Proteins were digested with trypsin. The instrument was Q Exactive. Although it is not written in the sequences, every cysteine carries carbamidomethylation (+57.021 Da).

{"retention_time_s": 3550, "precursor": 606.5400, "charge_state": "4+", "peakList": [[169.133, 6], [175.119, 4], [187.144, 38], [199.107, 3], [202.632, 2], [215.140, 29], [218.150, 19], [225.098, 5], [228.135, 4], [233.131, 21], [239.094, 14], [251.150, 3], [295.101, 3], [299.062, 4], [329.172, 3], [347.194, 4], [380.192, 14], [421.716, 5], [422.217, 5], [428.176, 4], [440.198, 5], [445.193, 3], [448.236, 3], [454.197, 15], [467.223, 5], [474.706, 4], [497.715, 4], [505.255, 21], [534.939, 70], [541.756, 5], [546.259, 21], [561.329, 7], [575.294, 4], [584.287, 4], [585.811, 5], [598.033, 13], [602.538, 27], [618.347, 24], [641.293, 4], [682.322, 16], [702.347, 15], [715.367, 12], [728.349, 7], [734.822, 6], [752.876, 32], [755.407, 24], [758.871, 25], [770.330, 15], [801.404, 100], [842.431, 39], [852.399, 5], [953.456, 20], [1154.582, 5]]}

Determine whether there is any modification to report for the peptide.
Yes, list acetylation on the N-terminus.

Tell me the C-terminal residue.
Arginine (R).

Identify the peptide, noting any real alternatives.
[Acetyl]-SLHSSSEHSSATTNISHLCGLR
Probability correct: 99%

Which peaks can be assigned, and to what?
175.119: y1, 215.140: a2, 380.192: b3, 421.716: y7²⁺, 422.217: y7²⁺ 13C, 445.193: b8-H2O²⁺, 448.236: y12³⁺, 454.197: b8²⁺, 467.223: b4, 497.715: b9²⁺, 505.255: y4, 585.811: y10²⁺, 618.347: y5, 641.293: b6, 715.367: y13²⁺, 734.822: b14²⁺, 755.407: y6, 758.871: y14²⁺, 770.330: b7, 842.431: y7

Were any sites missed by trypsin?
None.

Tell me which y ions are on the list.
y1, y4, y5, y6, y7, y10, y12, y13 and y14.

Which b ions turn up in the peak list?
b3, b4, b6, b7, b8, b9 and b14.

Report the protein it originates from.
Pyruvate kinase (pyk-2, D3YT36), residues 2 to 23.